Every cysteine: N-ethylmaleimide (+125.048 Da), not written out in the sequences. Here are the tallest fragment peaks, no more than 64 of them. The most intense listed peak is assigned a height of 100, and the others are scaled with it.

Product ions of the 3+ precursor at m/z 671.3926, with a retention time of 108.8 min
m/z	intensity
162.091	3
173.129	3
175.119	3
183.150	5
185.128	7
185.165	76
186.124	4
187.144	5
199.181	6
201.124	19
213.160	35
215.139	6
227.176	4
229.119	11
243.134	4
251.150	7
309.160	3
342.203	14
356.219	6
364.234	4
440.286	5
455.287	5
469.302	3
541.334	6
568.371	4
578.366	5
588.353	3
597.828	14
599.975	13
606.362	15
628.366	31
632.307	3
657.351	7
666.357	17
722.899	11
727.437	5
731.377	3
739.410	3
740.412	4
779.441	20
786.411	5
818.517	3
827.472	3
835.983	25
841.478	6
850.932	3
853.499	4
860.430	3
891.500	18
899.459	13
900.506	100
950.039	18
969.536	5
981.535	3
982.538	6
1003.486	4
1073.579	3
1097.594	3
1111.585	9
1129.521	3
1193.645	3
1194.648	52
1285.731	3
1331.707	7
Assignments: y16++ = 900.506; a2+ = 185.165; y11+ = 1194.648; b2+ = 213.160; y6+ = 628.366; y15++ = 835.983; y14++ = 779.441; internal-VE-CO = 201.124; y17++ = 950.039; y16-H2O++ = 891.500; y12++ = 666.357; y11++ = 597.828; b3+ = 342.203; y13++ = 722.899; internal-VE = 229.119; y12-H2O++ = 657.351; internal-LH = 251.150; y12+ = 1331.707; y1+ = 185.128; y5+ = 541.334; internal-ELL = 356.219; internal-EL-CO = 215.139; y8+ = 841.478; internal-LL-CO = 199.181; b4+ = 455.287; y7+ = 727.437; y9+ = 969.536; y4+ = 440.286; internal-LL = 227.176; internal-EL = 243.134; internal-LLH = 364.234; b5+ = 568.371; b7+ = 818.517; y10+ = 1097.594; y15-NH3++ = 827.472; internal-ELLL = 469.302; b11+ = 1285.731
Best match: LVELLLHPQQNVSTAALR(+10.01)
P(correct): 0.50
Other possibilities: LVELLIHPQQNVSTAALR(+10.01) [0.50]
Mass alone cannot separate the I and L versions.
Neutral mass: 2011.156 Da

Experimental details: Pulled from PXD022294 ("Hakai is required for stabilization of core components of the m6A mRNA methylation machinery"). The sample was obtained from Drosophila melanogaster. Recorded for this sample: strain: S2R+; material: cells; silac mix: Hakai knockdown (heavy) vs lacZ control knockdown (light), forward. The protease used was trypsin. Spectra were acquired by HCD fragmentation; the instrument was Q Exactive Plus.